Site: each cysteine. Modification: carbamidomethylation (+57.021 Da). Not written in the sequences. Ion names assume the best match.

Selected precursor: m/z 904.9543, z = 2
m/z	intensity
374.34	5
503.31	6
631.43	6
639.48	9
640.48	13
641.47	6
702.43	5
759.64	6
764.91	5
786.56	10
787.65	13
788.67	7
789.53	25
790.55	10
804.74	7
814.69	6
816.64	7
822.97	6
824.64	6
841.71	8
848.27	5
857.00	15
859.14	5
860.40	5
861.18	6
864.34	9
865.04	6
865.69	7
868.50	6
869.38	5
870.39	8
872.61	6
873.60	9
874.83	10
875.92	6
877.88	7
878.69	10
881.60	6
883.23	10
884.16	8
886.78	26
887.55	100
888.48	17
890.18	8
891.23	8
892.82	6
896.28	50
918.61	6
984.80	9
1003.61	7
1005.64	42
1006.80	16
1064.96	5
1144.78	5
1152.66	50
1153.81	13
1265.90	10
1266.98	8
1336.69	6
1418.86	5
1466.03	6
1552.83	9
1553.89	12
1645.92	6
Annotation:
* 374.34 = y3 +QVK
* 631.43 = y5 +QE
* 702.43 = y6 +A
* 789.53 = y7 +S
* 918.61 = y8 +E
* 1005.64 = y9 +S
* 1152.66 = y10 +F
* 1265.90 = y11 +L
* 1336.69 = y12 +A
* 1552.83 = y14 +SE
* 639.48 = b6-H2O
* 640.48 = b6-NH3
* 786.56 = b7-H2O
* 873.60 = b8-H2O
* 1003.61 = b9-NH3
* 1418.86 = b13-NH3
* 1645.92 = b15-NH3
* 896.28 = precursor-H2O²⁺
* 641.47 = b6-NH3+i
* 790.55 = y7+i
* 1006.80 = y9+i
* 1153.81 = y10+i
* 1266.98 = y11+i
Peptide: QKSEALFSESAQEQVK [99%]
Modifications: none
Mass error: -0.6 ppm
Explained intensity: 44%
Backbone bonds with an ion: 10 of 15
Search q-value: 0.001
From protein: Probable helicase senataxin (Setx, A2AKX3)
Protein positions: 690-705
Observed mass: 1807.894 Da
Stretches of unproven order: Q1-K2, S3-E4, Q12-E13, Q14-K16

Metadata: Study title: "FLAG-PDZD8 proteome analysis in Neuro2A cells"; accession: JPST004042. Taxonomy: Mus musculus. The sample: strain: Neuro2A; material: cells; extract: anti-FLAG immunoprecipitate, SDS-PAGE separated. Digestion of the proteins employed trypsin. Mass spectrometer used: LTQ Orbitrap. Fragment m/z values are accurate only to about 0.5.